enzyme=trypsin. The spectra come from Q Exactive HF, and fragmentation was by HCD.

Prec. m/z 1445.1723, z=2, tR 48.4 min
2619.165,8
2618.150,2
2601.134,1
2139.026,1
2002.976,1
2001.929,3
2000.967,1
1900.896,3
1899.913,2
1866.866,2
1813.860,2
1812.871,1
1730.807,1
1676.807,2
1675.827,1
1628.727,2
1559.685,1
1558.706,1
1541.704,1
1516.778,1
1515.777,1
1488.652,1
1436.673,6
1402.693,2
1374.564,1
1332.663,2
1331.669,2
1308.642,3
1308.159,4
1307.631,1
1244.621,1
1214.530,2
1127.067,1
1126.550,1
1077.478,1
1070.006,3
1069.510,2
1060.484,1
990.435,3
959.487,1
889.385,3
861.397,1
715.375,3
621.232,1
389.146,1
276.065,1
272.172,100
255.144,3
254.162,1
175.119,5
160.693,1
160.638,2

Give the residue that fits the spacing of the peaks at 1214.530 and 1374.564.
The difference is 160.034, which corresponds to cysteine (C) with carbamidomethylation, residue mass 160.031.

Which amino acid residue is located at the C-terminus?
Arginine (R)

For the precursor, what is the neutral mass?
By the relation M = (m/z − 1.00728) × 2, M is 2888.330 Da.

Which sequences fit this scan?
C(cam)DLSYLHTSHC(cam)LASGEVMISALGDPR 99%

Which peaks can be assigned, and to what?
y1 +R = 175.119, y2 +P = 272.172, y7 = 715.375, y9 +MI = 959.487, y12 +GEV = 1244.621, y13 +S = 1331.669, y14 +A = 1402.693, y15 +L = 1515.777, y16 +C(cam) = 1675.827, y17 +H = 1812.871, y18 +S = 1899.913, y19 +T = 2000.967, y20++ +H = 1069.510, y24++ = 1307.631, b2 +C(cam)D = 276.065, b3 +L = 389.146, b7 = 889.385, b8 +T = 990.435, b9 +S = 1077.478, b10 +H = 1214.530, b11 +C(cam) = 1374.564, b13 +LA = 1558.706, b24 = 2618.150, y2-H2O = 254.162, y2-NH3 = 255.144, y20-H2O++ = 1060.484, b5-H2O = 621.232, a7 = 861.397, prec-NH3++ = 1436.673, y20++ 13C = 1070.006, y13 13C = 1332.663, y15 13C = 1516.778, y17 13C = 1813.860

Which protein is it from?
Methanethiol oxidase (SELENBP1, Q2KJ32), residues 131 to 156.

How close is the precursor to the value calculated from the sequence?
Using the theoretical m/z of 1445.1700, one obtains an error of +1.6 ppm.

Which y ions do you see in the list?
y1, y2, y7, y9, y12, y13, y14, y15, y16, y17, y18, y19, y20 and y24.

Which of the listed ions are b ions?
b2, b3, b7, b8, b9, b10, b11, b13 and b24.